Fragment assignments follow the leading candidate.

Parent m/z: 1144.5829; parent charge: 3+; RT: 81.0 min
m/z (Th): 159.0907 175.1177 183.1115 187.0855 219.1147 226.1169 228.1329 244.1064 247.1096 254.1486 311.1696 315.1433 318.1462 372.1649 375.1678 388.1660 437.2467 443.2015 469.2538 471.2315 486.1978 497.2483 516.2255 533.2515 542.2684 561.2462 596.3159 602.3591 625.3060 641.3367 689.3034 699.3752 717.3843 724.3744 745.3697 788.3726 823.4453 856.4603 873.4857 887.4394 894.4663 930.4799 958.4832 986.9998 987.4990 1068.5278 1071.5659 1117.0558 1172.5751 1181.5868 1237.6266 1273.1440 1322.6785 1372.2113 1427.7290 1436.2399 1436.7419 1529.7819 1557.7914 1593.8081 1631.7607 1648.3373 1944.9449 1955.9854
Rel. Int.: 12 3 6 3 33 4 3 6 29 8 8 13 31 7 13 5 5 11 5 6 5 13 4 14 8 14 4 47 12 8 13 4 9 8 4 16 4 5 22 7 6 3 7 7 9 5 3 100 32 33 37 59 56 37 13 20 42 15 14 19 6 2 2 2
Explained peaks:
mz,ion
159.0907,immonium W
175.1177,y1
183.1115,b2-CH4SO
219.1147,a2
226.1169,int(QP)
228.1329,int(QV)
244.1064,int(GW)
247.1096,b2
254.1486,b3-CH4SO
311.1696,b4-CH4SO
315.1433,int(WQ)
318.1462,b3
372.1649,int(GWQ)
375.1678,b4
437.2467,y8++
443.2015,int(AGWQ)
471.2315,int(GWQV)
497.2483,b5-CH4SO
533.2515,a5
561.2462,b5
602.3591,y6
625.3060,b6-CH4SO
689.3034,b6
699.3752,y7-H2O
717.3843,y7
724.3744,b7-CH4SO
788.3726,b7
823.4453,b8-CH4SO
856.4603,y8-NH3
873.4857,y8
887.4394,b8
894.4663,y15++
930.4799,a9
958.4832,b9
986.9998,y18++
987.4990,y18++ 13C
1068.5278,y19++
1071.5659,b10
1117.0558,y20++
1172.5751,y21-NH3++
1237.6266,y22++
1273.1440,y23++
1322.6785,y24++
1372.2113,y25++
1427.7290,y26-NH3++
1436.2399,y26++
1436.7419,y26++ 13C
1557.7914,y28++
Match: M[Oxidation]VAGWQVVALQPYGGAWLNSWLDRDLGISGR, 99%
Mass error: +0.7 ppm | Share of listed intensity explained: 87% | Bond coverage: 17 of 30 | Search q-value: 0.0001 | Protein: Probable M18 family aminopeptidase 2 (apeB, I7FLC6) | Position in protein: 91-121 | Taxon: Mycolicibacterium smegmatis

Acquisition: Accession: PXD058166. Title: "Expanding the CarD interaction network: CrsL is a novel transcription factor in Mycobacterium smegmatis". Sample species: Mycolicibacterium smegmatis. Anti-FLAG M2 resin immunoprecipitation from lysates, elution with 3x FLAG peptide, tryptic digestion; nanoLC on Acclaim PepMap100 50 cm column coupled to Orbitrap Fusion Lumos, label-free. The sample: material: cells; genotype: ApeB-FLAG; treatment: anhydrotetracycline induction; dose: 10 ng/mL anhydrotetracycline; time: stationary phase (24 h); medium: Middlebrook 7H9 with 0.2% glycerol and 0.05% Tween 80; extract: anti-FLAG immunoprecipitation eluate. The peptides result from digestion with trypsin. Which instrument and fragmentation? Orbitrap Fusion Lumos and HCD.